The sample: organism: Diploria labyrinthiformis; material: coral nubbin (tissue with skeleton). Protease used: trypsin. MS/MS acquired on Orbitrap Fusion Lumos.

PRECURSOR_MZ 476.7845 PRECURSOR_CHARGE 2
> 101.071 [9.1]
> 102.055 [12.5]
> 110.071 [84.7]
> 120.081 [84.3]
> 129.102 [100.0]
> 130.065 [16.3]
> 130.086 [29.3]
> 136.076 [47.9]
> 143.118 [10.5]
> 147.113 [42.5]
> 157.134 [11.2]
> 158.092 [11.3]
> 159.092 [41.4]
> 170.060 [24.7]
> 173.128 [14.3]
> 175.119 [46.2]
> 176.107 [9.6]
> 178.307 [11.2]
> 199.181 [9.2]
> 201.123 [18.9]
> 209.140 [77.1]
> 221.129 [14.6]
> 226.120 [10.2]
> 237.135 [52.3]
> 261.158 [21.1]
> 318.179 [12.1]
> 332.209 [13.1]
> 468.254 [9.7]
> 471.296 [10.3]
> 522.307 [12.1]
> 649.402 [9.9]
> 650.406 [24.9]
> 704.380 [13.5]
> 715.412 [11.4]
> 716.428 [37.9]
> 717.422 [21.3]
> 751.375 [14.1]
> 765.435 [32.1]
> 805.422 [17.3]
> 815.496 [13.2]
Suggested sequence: HVLTALGNK
Conf.: firm
Mods: none; Precursor error: +4.5 ppm; Bond coverage: 6 of 8; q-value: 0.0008; Observed mass: 951.554 Da; Order not shown by the fragments: L3-A5
Fragment annotation: Imm-H at 110.07; y1-H2O at 129.10; y1-NH3 at 130.09; y1 at 147.11; a2 at 209.14; b2 at 237.14; y2 at 261.16; y3 at 318.18; b3-H2O at 332.21; b5 at 522.31; y7 at 716.43; y8 at 815.50